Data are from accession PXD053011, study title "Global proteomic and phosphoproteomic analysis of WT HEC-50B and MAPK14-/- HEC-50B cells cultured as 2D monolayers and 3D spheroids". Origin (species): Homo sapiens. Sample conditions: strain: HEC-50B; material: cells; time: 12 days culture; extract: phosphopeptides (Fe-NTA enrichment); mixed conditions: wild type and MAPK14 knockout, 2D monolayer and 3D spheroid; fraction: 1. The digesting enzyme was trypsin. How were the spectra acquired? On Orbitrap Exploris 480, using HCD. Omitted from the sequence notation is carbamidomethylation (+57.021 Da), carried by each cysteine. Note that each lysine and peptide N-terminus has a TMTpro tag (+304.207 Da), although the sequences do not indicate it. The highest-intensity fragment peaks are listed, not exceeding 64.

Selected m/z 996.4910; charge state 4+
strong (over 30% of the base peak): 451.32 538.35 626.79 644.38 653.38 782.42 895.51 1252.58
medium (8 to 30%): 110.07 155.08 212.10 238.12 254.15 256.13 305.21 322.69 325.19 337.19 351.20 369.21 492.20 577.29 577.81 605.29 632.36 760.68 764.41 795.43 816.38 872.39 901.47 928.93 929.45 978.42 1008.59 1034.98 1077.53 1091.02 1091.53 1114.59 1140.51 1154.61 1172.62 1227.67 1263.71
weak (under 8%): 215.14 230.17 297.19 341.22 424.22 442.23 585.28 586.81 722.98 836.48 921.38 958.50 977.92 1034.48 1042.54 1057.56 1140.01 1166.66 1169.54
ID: RNS(+79.97)PMAQT(+79.97)PPCHLPNIPGVTSPGTLIEDSK (confidence 99%)
Modifications: phosphorylation on S3 and phosphorylation on T8
Formula: C153[13C]14H276N42[15N]4O57P2S2
Calculated mass: 3981.9380 Da
Bond coverage: 12 of 29
From protein: Eukaryotic translation initiation factor 4E-binding protein 2 (EIF4EBP2, Q13542)
Order not fixed by the main ion series: R1-Q7, T8-H12, P14-I16, P17-S21, G23-T24
Fragment annotation: y4 (782.42), y3 (653.38), y2 (538.35), b8-H3PO4++ (626.79), y5 (895.51), b3-H3PO4 (644.38), b8-H3PO4 (1252.58), y1 (451.32), internal PGT-H2O (238.12), internal PGT (256.13), y9 (1263.71), internal PG (155.08), internal PPCHL (605.29), internal PN (212.10), y4-H2O (764.41), b16-H3PO4++ iso1 (1091.53), y9++ (632.36), internal LPN (325.19), internal PGTL (369.21), y6 (1008.59), b16++ iso1 (1140.51), b3-H3PO4++ (322.69), b13-H3PO4++ (928.93), y13-H2O++ (795.43), b13++ iso1 (978.42), b12-H3PO4++ (872.39), immonium H (110.07), b15-H3PO4++ iso1 (1034.98), internal PPCH (492.20), b16-H3PO4++ (1091.02), intact tag (305.21), internal PGV (254.15), b13++ (977.92), b12++ (921.38), internal PGVTS (442.23), b16++ (1140.01), b7 (1169.54), internal TL (215.14), b7++ (585.28), b15-H3PO4++ (1034.48), y8 (1166.66)